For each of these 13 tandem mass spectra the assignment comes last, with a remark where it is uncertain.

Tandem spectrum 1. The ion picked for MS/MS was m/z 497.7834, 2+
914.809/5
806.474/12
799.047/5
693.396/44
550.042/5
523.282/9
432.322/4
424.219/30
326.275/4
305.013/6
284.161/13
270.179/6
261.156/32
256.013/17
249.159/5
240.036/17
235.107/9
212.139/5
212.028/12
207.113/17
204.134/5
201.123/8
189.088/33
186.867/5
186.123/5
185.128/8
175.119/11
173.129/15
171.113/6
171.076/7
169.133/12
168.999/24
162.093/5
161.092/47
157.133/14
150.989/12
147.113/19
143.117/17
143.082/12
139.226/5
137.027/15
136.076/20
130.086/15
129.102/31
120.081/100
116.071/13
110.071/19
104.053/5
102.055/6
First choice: TSLGLVYGGK - confident, 99%
Intensity explained: 44%
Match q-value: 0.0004
Stretches of unproven order: T1-S2, G4-L5
Fragment matches:
ion	m/z
y1-H2O	129.102
y1-NH3	130.086
imm Y	136.076
y1	147.113
a2	161.092
b2-H2O	171.076
y2-H2O	186.123
b2	189.088
y2	204.134
y3	261.156
internal GLV	270.179
b3-H2O	284.161
y4	424.219
y5	523.282
y7	693.396
y8	806.474

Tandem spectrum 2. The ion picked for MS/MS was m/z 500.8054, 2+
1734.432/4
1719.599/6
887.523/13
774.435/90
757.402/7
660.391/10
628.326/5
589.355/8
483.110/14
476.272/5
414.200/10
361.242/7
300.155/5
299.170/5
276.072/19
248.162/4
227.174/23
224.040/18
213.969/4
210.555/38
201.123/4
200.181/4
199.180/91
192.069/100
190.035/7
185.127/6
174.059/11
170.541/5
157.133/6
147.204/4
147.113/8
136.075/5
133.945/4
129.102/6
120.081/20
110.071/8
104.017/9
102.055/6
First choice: IINALDLTK - possible, 50% or LINALDLTK - possible, 50%
I/L variants: identical fragment masses.
Fragment matches under the best match:
ion	m/z
y1-H2O	129.102
y1	147.113
internal AL-CO	157.133
internal AL	185.127
a2	199.180
a2+i	200.181
b2	227.174
y2	248.162
internal INA	299.170
internal ALD	300.155
y3	361.242
internal NALD	414.200
y4	476.272
y5	589.355
y6	660.391
y7-NH3	757.402
y7	774.435
y8	887.523

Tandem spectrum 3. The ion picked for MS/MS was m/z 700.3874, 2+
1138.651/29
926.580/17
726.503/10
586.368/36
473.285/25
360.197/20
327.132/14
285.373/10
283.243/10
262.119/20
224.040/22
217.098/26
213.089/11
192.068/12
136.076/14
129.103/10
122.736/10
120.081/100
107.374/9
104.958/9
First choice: FNPDNILIIGGAR - probable, 90%
Intensity explained: 66%
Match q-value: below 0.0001
Stretches of unproven order: F1-N2, P3-D4, N5-L7, G10-R13
Fragment matches:
ion	m/z
imm F	120.081
internal PD	213.089
b2	262.119
internal NPD	327.132
y4	360.197
y5	473.285
y6	586.368
y9	926.580
y11	1138.651

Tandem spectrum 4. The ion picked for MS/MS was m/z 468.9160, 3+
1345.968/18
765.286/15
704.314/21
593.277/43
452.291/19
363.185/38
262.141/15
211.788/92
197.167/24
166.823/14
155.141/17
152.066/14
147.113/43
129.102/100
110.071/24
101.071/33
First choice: KLLNQSQTETDK - probable, 90%
Intensity explained: 59%
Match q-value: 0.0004
Stretches of unproven order: K1-Q7, T8-E9
Fragment matches:
ion	m/z
imm Q	101.071
y1-H2O	129.102
y1	147.113
y2	262.141
y3	363.185
b4-NH3	452.291
y5	593.277
y6-NH3	704.314

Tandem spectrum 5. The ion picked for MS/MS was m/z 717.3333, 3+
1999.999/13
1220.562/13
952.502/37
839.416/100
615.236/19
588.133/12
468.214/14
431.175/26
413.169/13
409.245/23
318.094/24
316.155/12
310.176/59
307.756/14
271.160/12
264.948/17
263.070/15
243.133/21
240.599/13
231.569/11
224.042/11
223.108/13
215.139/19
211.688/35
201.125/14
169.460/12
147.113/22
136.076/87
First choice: ELQDM(ox)SSYDLLDDSIVYK - probable, 90%
Intensity explained: 68%
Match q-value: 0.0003
Stretches of unproven order: E1-L2, Q3-L10, D12-I15
Fragment matches:
ion	m/z
imm Y	136.076
y1	147.113
internal SI	201.125
a2	215.139
b2	243.133
internal DM(ox)	263.070
y2	310.176
internal DDS	318.094
y3	409.245
internal LDDS	431.175
b4-H2O	468.214
y7	839.416
y8	952.502

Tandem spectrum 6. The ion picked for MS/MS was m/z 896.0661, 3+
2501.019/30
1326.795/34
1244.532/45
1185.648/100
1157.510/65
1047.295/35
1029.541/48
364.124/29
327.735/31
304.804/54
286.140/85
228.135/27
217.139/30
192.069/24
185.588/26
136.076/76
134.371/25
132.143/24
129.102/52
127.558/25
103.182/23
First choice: MIETFQDSEYVVSPSGSC[+71.0371]TTMFR - possible, 60% or another sequence or form - possible, 40%
Fragment matches:
ion	m/z
imm Y	136.076
a2	217.139
y10	1157.510
b10	1244.532

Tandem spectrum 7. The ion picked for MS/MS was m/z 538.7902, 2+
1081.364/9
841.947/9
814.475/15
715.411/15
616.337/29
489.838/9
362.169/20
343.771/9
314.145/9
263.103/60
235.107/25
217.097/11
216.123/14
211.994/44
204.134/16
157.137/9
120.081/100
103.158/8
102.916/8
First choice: FDVVANQVGK - probable, 90%
Intensity explained: 69%
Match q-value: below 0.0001
Stretches of unproven order: F1-D2, A5-V8, G9-K10
Fragment matches:
ion	m/z
imm F	120.081
y2	204.134
a2	235.107
b2	263.103
internal ANQ	314.145
b3	362.169
y6	616.337
y7	715.411
y8	814.475

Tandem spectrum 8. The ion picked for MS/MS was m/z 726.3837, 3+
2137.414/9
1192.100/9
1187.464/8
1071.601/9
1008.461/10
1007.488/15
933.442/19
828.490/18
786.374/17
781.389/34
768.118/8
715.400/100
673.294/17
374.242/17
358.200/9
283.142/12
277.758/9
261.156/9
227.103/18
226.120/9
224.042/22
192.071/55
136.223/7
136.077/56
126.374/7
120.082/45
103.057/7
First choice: VGHTGTLDPEVSGVLPIC[+71.0371]VGR - probable, 90%
Fragment matches:
ion	m/z
y6^2	358.200
y6	715.400
b8	781.389
y7	828.490
b10	1007.488
y10	1071.601

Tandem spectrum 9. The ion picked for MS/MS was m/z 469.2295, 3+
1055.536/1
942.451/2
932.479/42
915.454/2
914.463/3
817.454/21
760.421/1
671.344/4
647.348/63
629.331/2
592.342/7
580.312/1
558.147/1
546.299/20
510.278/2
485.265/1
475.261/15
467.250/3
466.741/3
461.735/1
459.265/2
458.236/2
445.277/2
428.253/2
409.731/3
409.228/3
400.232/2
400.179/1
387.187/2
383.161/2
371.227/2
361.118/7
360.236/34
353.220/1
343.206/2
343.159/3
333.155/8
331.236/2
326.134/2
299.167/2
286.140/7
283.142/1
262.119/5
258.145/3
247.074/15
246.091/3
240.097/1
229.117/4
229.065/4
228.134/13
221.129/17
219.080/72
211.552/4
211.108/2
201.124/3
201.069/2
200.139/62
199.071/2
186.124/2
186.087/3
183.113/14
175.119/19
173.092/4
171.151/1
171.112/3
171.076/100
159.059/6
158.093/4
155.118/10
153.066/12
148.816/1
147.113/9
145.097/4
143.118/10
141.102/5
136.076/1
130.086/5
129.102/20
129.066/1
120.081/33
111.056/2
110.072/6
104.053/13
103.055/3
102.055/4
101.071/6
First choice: DMNIDGITADGKR - confident, 99%
Intensity explained: 59%
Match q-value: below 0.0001
Stretches of unproven order: D1-M2, G11-K12
Fragment matches:
ion	m/z
imm M	104.053
internal GI-CO	143.118
internal TA-CO	145.097
y1-NH3	158.093
internal GI	171.112
internal TA	173.092
y1	175.119
internal GK	186.124
internal NI-CO	200.139
internal ID-CO	201.124
a2	219.080
internal NI	228.134
b2-H2O	229.065
internal ID	229.117
internal MN	246.091
b2	247.074
internal IDG	286.140
internal NID	343.159
y3-NH3	343.206
y3	360.236
b3	361.118
internal DGIT	387.187
y8^2	409.228
y8^2+i	409.731
y4-NH3	458.236
y9^2	466.741
y4	475.261
y5	546.299
y11^2	580.312
y6-H2O	629.331
y6	647.348
y7	760.421
y8	817.454
y9-H2O	914.463
y9-NH3	915.454
y9	932.479

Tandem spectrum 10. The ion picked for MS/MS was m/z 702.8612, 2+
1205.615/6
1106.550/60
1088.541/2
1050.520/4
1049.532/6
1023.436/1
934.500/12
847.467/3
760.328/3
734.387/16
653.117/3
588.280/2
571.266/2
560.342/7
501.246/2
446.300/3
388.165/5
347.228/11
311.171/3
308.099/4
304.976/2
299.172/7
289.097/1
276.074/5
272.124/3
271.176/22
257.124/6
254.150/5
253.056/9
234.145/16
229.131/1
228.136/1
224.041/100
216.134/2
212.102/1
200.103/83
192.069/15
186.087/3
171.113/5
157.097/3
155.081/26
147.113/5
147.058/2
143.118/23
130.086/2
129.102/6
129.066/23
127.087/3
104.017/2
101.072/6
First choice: GAAVGDSLC[+71.0371]NVLSK - probable, 90%
Fragment matches:
ion	m/z
a2	101.072
b2	129.066
y1-H2O	129.102
y1-NH3	130.086
internal AV-CO	143.118
y1	147.113
internal VG	157.097
internal AV	171.113
b3	200.103
y2-H2O	216.134
internal AVG	228.136
y2	234.145
a4	271.176
internal VGD	272.124
internal C[+71.0371]N	289.097
b4	299.172
y3	347.228
internal C[+71.0371]NV	388.165
y4	446.300
internal LC[+71.0371]NV	501.246
y5	560.342
y6	734.387
y7	847.467
y8	934.500
y9	1049.532
y10-H2O	1088.541
y10	1106.550
y11	1205.615

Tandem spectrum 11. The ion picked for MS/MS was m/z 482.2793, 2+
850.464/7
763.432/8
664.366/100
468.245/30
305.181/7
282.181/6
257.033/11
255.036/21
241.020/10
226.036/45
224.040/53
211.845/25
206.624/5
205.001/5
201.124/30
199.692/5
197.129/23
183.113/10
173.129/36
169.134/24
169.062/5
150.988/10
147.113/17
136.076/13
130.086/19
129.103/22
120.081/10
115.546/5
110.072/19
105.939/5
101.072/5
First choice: LSVPVYGTK - confident, 99%
Intensity explained: 60%
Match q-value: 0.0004
Stretches of unproven order: P4-V5, G7-T8
Fragment matches:
ion	m/z
y1-H2O	129.103
y1-NH3	130.086
imm Y	136.076
y1	147.113
internal VP-CO	169.134
a2	173.129
b2-H2O	183.113
internal VP	197.129
b2	201.124
b3-H2O	282.181
y3	305.181
y4	468.245
y6	664.366
y7	763.432
y8	850.464

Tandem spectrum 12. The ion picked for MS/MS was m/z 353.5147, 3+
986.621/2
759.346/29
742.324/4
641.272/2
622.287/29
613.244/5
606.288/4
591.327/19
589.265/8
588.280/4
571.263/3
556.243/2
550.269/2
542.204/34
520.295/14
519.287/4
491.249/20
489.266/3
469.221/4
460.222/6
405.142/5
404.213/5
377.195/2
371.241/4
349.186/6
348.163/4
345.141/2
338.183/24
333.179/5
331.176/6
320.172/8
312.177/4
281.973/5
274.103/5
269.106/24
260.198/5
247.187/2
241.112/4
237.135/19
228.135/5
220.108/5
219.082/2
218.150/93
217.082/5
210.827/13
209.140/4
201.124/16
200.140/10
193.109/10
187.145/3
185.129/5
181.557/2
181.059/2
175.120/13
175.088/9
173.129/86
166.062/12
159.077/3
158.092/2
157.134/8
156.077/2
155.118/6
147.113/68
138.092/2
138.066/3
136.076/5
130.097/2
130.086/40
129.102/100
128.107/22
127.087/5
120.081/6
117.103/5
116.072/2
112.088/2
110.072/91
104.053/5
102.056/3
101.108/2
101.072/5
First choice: VTVHMSADAK - confident, 99%
Intensity explained: 69%
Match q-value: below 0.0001
Stretches of unproven order: V1-T2
Fragment matches:
ion	m/z
imm K	101.108
imm M	104.053
imm H	110.072
y1-H2O	129.102
y1-NH3	130.086
y1	147.113
internal SA	159.077
a2	173.129
y2-H2O	200.140
b2	201.124
internal VH-CO	209.140
y2	218.150
internal MS	219.082
internal VH	237.135
internal HM-CO	241.112
internal HM	269.106
internal SAD	274.103
internal TVH-H2O	320.172
y3	333.179
internal TVH	338.183
internal SADA	345.141
y4	404.213
internal MSAD	405.142
internal TVHM	469.221
y5	491.249
y6	622.287
y7-NH3	742.324
y7	759.346

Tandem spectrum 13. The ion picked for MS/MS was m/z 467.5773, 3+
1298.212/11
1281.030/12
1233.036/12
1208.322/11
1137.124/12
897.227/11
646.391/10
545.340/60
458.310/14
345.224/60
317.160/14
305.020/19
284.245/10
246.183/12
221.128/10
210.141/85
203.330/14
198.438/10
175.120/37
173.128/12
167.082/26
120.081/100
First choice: GGTFGSFTTSIGLR - probable, 90%
Intensity explained: 50%
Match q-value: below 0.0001
Stretches of unproven order: G1-T8, G12-L13
Fragment matches:
ion	m/z
imm F	120.081
y1	175.120
y3	345.224
y4	458.310
y5	545.340
y6	646.391

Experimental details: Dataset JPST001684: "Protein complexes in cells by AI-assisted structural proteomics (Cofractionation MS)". The sample was prepared from Bacillus subtilis subsp. subtilis str. 168. enzyme=trypsin. The peptides were measured on Q Exactive.